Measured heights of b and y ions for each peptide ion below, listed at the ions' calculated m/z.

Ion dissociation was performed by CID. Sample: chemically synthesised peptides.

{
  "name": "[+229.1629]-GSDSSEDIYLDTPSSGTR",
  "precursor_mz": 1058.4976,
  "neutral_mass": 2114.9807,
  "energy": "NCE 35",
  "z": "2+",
  "x": [374.224,420.220,489.251,507.252,576.283,604.305,605.309,663.315,705.353,792.357,820.380,907.384,933.464,1020.468,1096.527,1183.532,1209.611,1296.616,1324.638,1411.643,1453.681,1512.690,1540.713,1609.743,1627.745,1742.771,1829.804,1941.876],
  "h": [2.0,1.0,32.0,2.0,3.0,11.0,2.0,4.0,100.0,9.0,9.0,65.0,7.0,21.0,12.0,16.0,40.0,10.0,7.0,89.0,2.0,6.0,3.0,3.0,23.0,1.0,1.0,2.0],
  "ann": ["b2","y4","b3","y5","b4","y6","y11 2+","b5","y7","b6","y8","b7","y9","b8","y10","b9","y11","b10","y12","b11","y13","b12","y14","b13","y15","y16","y17","b17"]
}

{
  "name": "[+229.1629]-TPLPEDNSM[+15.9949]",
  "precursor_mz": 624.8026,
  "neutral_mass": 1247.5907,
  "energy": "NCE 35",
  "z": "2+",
  "x": [253.085,331.218,367.128,482.155,541.355,708.250,767.450,882.477,918.387,996.520,1083.552],
  "h": [5.0,9.0,2.0,6.0,100.0,79.0,13.0,5.0,12.0,12.0,16.0],
  "ann": ["y2","b1","y3","y4","b3","y6","b5","b6","y8","b7","b8"]
}

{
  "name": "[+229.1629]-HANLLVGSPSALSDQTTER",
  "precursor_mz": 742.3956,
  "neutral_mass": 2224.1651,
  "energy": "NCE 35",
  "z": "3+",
  "x": [276.658,304.162,333.200,367.229,375.175,389.742,405.209,438.266,439.276,467.787,475.233,506.257,511.303,552.309,554.267,559.830,602.794,603.346,634.315,638.864,646.310,665.393,674.821,695.406,724.355,749.342,778.477,780.897,796.436,836.374,837.439,860.465,877.546,910.989,929.979,934.567,949.458,961.513,1020.496,1021.599,1026.034,1107.528,1204.580,1205.684,1291.612,1348.634,1447.702],
  "h": [14.6,3.1,31.2,4.2,8.3,39.6,8.3,4.2,33.3,25.0,2.1,13.5,43.8,11.5,1.0,5.2,59.4,65.6,19.8,38.5,21.9,31.2,13.5,100.0,40.6,21.9,33.3,3.1,17.7,68.8,29.2,25.0,41.7,25.0,3.1,14.6,37.5,13.5,15.6,50.0,15.6,13.5,50.0,24.0,4.2,12.5,2.1],
  "ann": ["b3 2+","y2","b4 2+","b1","y6 2+","b5 2+","y3","b2","b6 2+","b7 2+","y8 2+","y4","b8 2+","b3","y10 2+","b9 2+","y11 2+","b10 2+","y5","b11 2+","y12 2+","b4","y13 2+","b12 2+","y14 2+","y6","b5","y15 2+","b14 2+","y7","y16 2+","b15 2+","b6","b16 2+","y18 2+","b7","y8","b17 2+","y9","b8","b18 2+","y10","y11","b10","y12","y13","y14"]
}

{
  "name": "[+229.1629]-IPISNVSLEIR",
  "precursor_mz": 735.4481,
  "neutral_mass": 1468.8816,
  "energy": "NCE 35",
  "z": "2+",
  "x": [288.203,343.254,553.391,564.325,617.362,640.423,716.430,754.466,830.473,853.534,917.505,940.567,1030.589,1053.651,1127.642,1182.693,1295.777],
  "h": [9.0,30.0,2.0,2.0,2.0,1.0,1.0,2.0,2.0,3.0,5.0,2.0,2.0,2.0,100.0,13.0,2.0],
  "ann": ["y2","b1","b3","y10 2+","y5","b4","y6","b5","y7","b6","y8","b7","y9","b8","y10","b9","b10"]
}

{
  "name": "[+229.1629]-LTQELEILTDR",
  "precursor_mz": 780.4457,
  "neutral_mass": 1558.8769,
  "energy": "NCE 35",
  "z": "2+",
  "x": [290.146,343.254,373.706,391.194,444.302,504.278,572.361,617.362,701.403,746.404,814.487,859.488,943.530,988.531,1056.614,1116.589,1169.698,1217.637,1270.746,1385.773],
  "h": [2.0,31.0,1.0,7.0,17.0,13.0,16.0,68.0,59.0,15.0,22.0,40.0,100.0,19.0,49.0,19.0,32.0,67.0,7.0,77.0],
  "ann": ["y2","b1","y6 2+","y3","b2","y4","b3","y5","b4","y6","b5","y7","b6","y8","b7","y9","b8","y10","b9","b10"]
}